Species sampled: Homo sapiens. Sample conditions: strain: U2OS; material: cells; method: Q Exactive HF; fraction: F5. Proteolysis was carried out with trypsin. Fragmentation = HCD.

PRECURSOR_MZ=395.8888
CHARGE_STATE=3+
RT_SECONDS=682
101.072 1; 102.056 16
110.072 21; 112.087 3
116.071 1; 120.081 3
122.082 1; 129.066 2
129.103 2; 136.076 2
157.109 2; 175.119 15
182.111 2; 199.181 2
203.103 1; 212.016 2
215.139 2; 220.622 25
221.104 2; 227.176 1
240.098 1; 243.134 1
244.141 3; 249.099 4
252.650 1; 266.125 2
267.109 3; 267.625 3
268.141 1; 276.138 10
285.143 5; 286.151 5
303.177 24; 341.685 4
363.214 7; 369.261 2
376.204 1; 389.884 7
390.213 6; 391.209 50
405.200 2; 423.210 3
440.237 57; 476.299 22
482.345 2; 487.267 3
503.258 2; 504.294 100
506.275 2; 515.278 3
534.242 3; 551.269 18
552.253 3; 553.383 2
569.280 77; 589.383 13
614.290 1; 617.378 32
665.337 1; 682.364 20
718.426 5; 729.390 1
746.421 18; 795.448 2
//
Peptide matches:
1. RSFLIEHQR (confidence 99%)
Molecular formula: C52H84N18O14; Monoisotopic mass: 1184.6414 Da; Precursor error: +2.6 ppm; Source protein: Zinc finger and SCAN domain-containing protein 9 (ZSCAN9, O15535); Location: 350-358; Protein's organism: Homo sapiens; Neutral mass: 1184.645 Da; Order not shown by the fragments: none
Explained peaks:
immonium Q	101.072
immonium E	102.056
immonium H	110.072
immonium R-NH3	112.087
immonium F	120.081
y1-H2O	157.109
y1	175.119
int. LI-CO	199.181
int. IE-CO	215.139
y3++	220.622
int. LI	227.176
int. IE	243.134
b2	244.141
int. EH-H2O	249.099
b4++	252.650
int. HQ	266.125
int. EH	267.109
y4-H2O++	276.138
y4++	285.143
y2-NH3	286.151
y2	303.177
y5++	341.685
a3	363.214
parent-H2O+++	389.884
parent-NH3+++	390.213
b3	391.209
y3-NH3	423.210
y3	440.237
a4	476.299
b4-NH3	487.267
b4	504.294
b8++	506.275
y8++	515.278
y4-H2O	551.269
y4-NH3	552.253
y4	569.280
a5	589.383
b5	617.378
y5-NH3	665.337
y5	682.364
a6	718.426
b6-NH3	729.390
b6	746.421
y6	795.448